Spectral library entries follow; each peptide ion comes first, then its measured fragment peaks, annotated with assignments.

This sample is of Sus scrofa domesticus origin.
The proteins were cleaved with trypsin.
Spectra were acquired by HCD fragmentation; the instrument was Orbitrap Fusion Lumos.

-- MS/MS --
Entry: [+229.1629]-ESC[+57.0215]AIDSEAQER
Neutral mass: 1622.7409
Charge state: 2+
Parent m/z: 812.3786
138.055 / 8%,
158.092 / 14% y1-NH3,
171.076 / 6%,
173.149 / 6%,
175.119 / 67% y1,
176.159 / 10%,
181.589 / 8%,
181.595 / 19%,
188.159 / 13%,
203.066 / 10% internal-DS,
213.086 / 8%,
226.118 / 7%,
230.162 / 8%,
230.170 / 100% intact tag,
245.076 / 6%,
269.124 / 7%,
287.134 / 10% y2-NH3,
304.161 / 12% y2,
319.107 / 8% internal-SC[+57.0215]A,
331.218 / 30% a1,
338.182 / 6%,
359.212 / 22% b1,
376.275 / 19%,
399.300 / 7%,
405.209 / 7%,
418.250 / 6% a2,
432.228 / 8%,
432.264 / 11%,
439.231 / 12%,
446.244 / 7% b2,
486.231 / 6% y4-NH3,
489.249 / 7%,
503.257 / 26% y4,
578.280 / 19% a3,
591.272 / 35%,
592.295 / 18%,
593.825 / 7%,
606.274 / 22% b3,
622.546 / 7%,
649.316 / 11% a4,
651.333 / 21%,
661.317 / 21%,
677.311 / 38% b4,
679.327 / 34%,
705.849 / 6%,
706.299 / 13%,
715.453 / 9%,
719.330 / 62% y6,
750.402 / 10%,
778.397 / 12%,
790.043 / 7%,
790.395 / 14% b5,
821.325 / 15%,
830.789 / 7%,
834.358 / 13% y7,
905.421 / 45% b6,
946.042 / 6%,
947.444 / 11% y8,
1098.402 / 7%,
1121.495 / 15% b8,
1192.535 / 14% b9,
1265.540 / 25% y11,
1465.618 / 14%,
1466.617 / 15%
Match confidence: near certain